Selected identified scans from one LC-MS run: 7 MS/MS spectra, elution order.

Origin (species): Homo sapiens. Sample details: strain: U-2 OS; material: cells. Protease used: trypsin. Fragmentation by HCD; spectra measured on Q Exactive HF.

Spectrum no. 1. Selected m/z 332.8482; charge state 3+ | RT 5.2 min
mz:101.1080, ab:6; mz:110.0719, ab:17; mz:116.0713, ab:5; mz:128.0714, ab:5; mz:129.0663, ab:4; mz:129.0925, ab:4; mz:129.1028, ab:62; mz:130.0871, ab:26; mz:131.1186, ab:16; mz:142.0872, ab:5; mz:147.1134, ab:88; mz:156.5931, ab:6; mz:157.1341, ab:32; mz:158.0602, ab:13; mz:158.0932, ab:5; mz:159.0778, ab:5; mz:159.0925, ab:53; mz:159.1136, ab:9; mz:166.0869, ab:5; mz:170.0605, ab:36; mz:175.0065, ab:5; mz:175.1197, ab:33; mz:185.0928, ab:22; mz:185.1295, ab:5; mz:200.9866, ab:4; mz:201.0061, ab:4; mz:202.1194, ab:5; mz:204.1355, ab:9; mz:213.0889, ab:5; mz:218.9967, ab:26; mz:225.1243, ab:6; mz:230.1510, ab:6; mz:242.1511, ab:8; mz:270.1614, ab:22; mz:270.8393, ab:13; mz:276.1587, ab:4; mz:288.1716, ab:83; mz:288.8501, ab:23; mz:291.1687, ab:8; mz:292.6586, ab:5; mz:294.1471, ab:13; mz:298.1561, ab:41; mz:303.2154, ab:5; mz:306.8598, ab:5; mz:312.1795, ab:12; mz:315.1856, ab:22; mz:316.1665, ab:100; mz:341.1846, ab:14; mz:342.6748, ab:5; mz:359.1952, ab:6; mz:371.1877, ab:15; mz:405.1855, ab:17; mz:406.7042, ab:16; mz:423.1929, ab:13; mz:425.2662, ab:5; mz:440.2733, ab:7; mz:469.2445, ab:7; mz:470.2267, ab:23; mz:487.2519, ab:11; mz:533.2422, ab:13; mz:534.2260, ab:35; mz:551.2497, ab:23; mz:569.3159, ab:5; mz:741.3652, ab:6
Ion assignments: y1+ +R (175.1197) | y2+ +K (303.2154) | y3+ +H (440.2733) | y4+ +E (569.3159) | y5++ +D (342.6748) | y6+ +G (741.3652) | y6++ (371.1877) | y7++ +A (406.7042) | b2+ +AI (185.1295) | y1-NH3+ (158.0932) | y4-H2O++ (276.1587) | a2+ (157.1341) | immonium K (101.1080) | immonium H (110.0719)
Match: AIAGDEHKR
Posterior probability: 90%
Mass error: +7.9 ppm

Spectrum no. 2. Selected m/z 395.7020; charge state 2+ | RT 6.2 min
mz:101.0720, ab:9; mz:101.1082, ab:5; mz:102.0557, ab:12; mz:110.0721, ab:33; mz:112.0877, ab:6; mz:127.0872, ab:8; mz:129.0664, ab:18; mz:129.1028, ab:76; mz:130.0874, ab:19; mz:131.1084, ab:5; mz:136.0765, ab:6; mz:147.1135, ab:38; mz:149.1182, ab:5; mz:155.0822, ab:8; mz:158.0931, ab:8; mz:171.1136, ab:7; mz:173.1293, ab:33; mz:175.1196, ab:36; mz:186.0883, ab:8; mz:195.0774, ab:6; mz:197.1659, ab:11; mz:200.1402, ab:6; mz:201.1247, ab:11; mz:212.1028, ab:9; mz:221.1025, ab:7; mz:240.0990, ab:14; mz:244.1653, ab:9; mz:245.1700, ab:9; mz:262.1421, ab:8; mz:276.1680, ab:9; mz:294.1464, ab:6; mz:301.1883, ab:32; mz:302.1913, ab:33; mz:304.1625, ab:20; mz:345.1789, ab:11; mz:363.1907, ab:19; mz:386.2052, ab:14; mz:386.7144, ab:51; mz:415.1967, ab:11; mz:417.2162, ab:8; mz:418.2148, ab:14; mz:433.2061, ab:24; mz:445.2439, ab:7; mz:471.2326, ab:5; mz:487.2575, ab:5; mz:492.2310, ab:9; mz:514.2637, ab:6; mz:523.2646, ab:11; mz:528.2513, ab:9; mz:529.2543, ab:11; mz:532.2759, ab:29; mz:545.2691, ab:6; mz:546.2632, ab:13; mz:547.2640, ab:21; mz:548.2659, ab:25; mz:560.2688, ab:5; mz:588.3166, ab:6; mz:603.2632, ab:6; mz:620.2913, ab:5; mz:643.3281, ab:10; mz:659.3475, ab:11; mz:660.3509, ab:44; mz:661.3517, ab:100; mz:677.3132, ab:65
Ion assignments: y1+ +K (147.1135) | y2+ +D (262.1421) | y3+ +T (363.1907) | y4+ +E (492.2310) | y5+ +Q (620.2913) | y6+ +G (677.3132) | b2+ +IG (171.1136) | y1-H2O+ (129.1028) | y1-NH3+ (130.0874) | y3-H2O+ (345.1789) | y5-NH3+ (603.2632) | immonium Q (101.0720) | immonium K (101.1082) | immonium E (102.0557)
Match: IGQETDK
Posterior probability: 98%
Mass error: +3.3 ppm

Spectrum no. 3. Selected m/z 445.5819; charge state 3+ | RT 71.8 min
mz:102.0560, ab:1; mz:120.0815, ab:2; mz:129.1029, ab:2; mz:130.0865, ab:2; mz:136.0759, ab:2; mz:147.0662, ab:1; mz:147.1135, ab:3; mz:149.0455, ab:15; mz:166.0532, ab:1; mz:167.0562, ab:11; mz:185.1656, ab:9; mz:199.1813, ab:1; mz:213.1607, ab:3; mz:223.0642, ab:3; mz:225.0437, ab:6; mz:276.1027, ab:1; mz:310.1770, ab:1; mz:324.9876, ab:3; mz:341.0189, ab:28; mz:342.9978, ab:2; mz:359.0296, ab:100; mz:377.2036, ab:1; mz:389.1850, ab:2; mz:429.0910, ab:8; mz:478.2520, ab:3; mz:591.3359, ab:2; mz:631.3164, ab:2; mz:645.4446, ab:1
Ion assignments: y1+ +K (147.1135) | y3+ +TE (377.2036) | y4+ +T (478.2520) | y5+ +I (591.3359) | b2+ +M[Oxidation]Q (276.1027) | b3+ +L (389.1850) | b5+ +LE (631.3164) | y1-H2O+ (129.1029) | y1-NH3+ (130.0865) | immonium E (102.0560)
Match: M[Oxidation]QLLEIITTEK
Posterior probability: 90%
Mass error: +5.7 ppm

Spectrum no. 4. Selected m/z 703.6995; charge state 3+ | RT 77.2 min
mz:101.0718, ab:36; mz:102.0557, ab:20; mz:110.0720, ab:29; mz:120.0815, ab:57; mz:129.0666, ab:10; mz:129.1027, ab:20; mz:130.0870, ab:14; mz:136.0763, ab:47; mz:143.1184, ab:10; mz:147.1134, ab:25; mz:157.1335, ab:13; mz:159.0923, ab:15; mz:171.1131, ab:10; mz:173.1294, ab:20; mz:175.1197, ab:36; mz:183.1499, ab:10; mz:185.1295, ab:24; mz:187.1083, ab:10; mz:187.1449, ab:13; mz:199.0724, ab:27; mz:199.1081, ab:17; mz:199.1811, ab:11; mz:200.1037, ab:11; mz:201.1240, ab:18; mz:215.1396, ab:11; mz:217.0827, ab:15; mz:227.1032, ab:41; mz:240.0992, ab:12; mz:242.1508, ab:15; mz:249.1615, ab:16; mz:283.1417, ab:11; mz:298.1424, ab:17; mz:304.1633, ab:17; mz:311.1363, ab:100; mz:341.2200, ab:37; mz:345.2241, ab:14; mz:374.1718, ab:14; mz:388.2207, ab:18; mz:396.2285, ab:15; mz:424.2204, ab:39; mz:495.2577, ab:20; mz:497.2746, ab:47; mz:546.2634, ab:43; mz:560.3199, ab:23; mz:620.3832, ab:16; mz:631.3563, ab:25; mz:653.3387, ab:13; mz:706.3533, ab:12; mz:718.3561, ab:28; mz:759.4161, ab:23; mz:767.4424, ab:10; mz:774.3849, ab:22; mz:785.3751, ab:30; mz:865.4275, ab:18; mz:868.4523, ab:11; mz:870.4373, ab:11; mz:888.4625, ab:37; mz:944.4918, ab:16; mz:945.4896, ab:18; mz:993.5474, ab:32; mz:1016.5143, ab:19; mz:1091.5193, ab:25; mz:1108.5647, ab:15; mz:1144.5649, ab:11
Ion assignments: y1+ +R (175.1197) | y3+ +GL (345.2241) | y5+ +SQ (560.3199) | y6+ +A (631.3563) | y7+ +Q (759.4161) | y8+ +E (888.4625) | y9+ +Q (1016.5143) | y10+ +Q (1144.5649) | b3+ +[Gln->pyro-Glu]-QAQ (311.1363) | b4+ +L (424.2204) | b5+ +A (495.2577) | y8-H2O+ (870.4373) | b7-H2O+ (706.3533) | a3+ (283.1417) | a4+ (396.2285) | immonium Q (101.0718) | immonium E (102.0557)
Match: [Gln->pyro-Glu]-QAQLAQTLQQQEQASQGLR
Posterior probability: 99%
Mass error: +7.4 ppm

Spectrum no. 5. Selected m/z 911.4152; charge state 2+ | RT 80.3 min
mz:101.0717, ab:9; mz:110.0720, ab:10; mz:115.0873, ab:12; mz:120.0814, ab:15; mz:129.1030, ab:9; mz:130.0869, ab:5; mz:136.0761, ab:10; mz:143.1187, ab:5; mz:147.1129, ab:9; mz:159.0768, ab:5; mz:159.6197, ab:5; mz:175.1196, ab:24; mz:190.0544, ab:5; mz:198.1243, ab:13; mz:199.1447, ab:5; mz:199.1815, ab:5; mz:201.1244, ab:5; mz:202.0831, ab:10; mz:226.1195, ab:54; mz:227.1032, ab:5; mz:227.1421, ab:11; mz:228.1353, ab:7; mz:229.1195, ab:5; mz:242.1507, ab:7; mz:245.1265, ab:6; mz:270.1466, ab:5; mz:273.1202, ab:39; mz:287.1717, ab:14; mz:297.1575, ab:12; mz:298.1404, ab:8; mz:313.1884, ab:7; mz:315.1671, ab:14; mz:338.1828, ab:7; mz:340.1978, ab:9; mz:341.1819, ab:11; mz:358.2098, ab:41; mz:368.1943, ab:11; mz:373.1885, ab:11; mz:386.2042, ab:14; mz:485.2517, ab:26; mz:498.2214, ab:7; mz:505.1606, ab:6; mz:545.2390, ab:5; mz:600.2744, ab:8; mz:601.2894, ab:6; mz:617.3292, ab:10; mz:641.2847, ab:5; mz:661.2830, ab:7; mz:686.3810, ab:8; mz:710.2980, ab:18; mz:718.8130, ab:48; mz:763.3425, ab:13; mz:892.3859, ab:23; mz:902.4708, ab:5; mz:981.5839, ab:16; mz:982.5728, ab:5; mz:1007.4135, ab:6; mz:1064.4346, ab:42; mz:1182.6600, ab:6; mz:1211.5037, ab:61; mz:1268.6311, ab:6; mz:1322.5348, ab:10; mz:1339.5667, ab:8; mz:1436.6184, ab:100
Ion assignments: y1+ +R (175.1196) | y2+ +Y (338.1828) | y3+ +F (485.2517) | y4+ +D (600.2744) | y5+ +Y (763.3425) | y6+ +E (892.3859) | y7+ +D (1007.4135) | y8+ +G (1064.4346) | y9+ +F (1211.5037) | y10+ +Q (1339.5667) | y11+ +P (1436.6184) | y11++ (718.8130) | b2+ +AS (159.0768) | b4+ +GG (273.1202) | b5+ +L (386.2042) | y10-NH3+ (1322.5348) | y10-H2O++ (661.2830) | y11-NH3++ (710.2980) | b5-H2O+ (368.1943) | a4+ (245.1265) | a5+ (358.2098) | int PQ-CO (198.1243) | int SGG (202.0831) | int PQ (226.1195) | int GGL (228.1353) | int SGGL (315.1671) | int PQF (373.1885) | int PQFGD (545.2390) | immonium Q (101.0717) | immonium F (120.0814) | immonium Y (136.0761)
Match: ASGGLPQFGDEYDFYR
Posterior probability: 99%
Mass error: +8.4 ppm

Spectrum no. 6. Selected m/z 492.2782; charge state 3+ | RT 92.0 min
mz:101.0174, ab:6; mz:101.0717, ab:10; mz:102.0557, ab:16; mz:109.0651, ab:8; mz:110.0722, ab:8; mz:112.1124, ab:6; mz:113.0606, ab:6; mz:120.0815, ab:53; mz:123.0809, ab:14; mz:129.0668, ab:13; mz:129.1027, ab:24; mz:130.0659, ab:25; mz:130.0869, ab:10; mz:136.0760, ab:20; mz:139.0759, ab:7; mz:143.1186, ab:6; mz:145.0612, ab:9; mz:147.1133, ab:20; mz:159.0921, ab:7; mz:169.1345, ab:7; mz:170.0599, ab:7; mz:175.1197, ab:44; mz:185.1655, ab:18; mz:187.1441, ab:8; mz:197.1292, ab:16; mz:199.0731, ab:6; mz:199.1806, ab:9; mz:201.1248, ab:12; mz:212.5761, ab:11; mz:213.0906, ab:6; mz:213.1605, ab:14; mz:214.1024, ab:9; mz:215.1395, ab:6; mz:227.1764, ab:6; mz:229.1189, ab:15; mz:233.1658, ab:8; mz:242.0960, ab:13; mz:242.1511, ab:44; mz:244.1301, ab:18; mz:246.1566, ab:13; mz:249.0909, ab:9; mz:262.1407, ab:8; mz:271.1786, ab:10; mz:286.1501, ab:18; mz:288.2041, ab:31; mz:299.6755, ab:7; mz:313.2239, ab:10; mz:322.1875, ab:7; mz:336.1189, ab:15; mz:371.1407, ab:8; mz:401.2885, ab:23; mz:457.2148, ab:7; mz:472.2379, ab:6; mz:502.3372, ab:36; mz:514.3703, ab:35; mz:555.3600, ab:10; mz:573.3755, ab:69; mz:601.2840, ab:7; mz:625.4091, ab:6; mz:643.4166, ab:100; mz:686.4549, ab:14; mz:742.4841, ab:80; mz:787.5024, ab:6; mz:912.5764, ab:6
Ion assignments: y1+ +R (175.1197) | y2+ +L (288.2041) | y3+ +I (401.2885) | y4+ +T (502.3372) | y5+ +A (573.3755) | y6+ +I (686.4549) | y7+ +T (787.5024) | b2+ +SG (145.0612) | b3+ +V (244.1301) | b5+ +LD (472.2379) | b6+ +E (601.2840) | y2-NH3+ (271.1786) | y5-H2O+ (555.3600) | immonium E (102.0557)
Match: SGVLDESTIATILR
Posterior probability: 99%
Mass error: +6.0 ppm

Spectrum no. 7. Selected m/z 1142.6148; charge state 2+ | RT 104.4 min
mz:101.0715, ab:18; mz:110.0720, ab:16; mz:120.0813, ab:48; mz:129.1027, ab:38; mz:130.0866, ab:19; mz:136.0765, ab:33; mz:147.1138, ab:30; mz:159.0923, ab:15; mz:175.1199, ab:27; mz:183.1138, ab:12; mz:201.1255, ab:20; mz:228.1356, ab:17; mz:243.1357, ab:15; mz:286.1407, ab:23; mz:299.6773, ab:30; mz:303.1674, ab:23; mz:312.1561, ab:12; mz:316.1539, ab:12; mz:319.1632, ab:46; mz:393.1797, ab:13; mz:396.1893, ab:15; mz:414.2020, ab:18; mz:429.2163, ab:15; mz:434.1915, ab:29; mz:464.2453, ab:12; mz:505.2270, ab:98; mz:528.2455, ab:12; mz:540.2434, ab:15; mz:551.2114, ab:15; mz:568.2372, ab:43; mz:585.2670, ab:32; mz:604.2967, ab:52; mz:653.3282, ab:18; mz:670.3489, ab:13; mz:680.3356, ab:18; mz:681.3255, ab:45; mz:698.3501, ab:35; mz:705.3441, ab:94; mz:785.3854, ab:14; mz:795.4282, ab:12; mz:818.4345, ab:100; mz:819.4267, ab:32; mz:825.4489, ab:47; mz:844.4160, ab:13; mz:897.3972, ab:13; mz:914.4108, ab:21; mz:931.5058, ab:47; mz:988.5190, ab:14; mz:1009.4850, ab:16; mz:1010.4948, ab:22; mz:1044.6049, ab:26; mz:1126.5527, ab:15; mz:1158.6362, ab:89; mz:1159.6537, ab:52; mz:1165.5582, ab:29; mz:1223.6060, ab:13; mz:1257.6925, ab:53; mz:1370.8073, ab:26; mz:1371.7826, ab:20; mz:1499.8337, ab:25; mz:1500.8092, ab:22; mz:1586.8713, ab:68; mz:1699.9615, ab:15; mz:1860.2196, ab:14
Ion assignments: y1+ +K (147.1138) | y3+ +GD (319.1632) | y4+ +D (434.1915) | y5+ +A (505.2270) | y6+ +V (604.2967) | y7+ +T (705.3441) | y8+ +L (818.4345) | y9+ +I (931.5058) | y10+ +L (1044.6049) | y11+ +N (1158.6362) | y12+ +V (1257.6925) | y13+ +L (1370.8073) | y14+ +E (1499.8337) | y15+ +S (1586.8713) | y16+ +L (1699.9615) | b3+ +LGD (286.1407) | b4+ +Q (414.2020) | b6+ +GN (585.2670) | b7+ +L (698.3501) | b8+ +S (785.3854) | b9+ +E (914.4108) | y1-H2O+ (129.1027) | y1-NH3+ (130.0866) | b4-H2O+ (396.1893) | b6-NH3+ (568.2372) | b7-H2O+ (680.3356) | b7-NH3+ (681.3255) | b9-NH3+ (897.3972) | b10-H2O+ (1009.4850) | b10-NH3+ (1010.4948) | b12-NH3+ (1223.6060) | int LS-H2O (183.1138) | int LS (201.1255) | int NL (228.1356) | int EL (243.1357) | immonium Q (101.0715)
Match: LGDQGNLSELVNLILTVADGDK
Posterior probability: 99%
Mass error: +8.4 ppm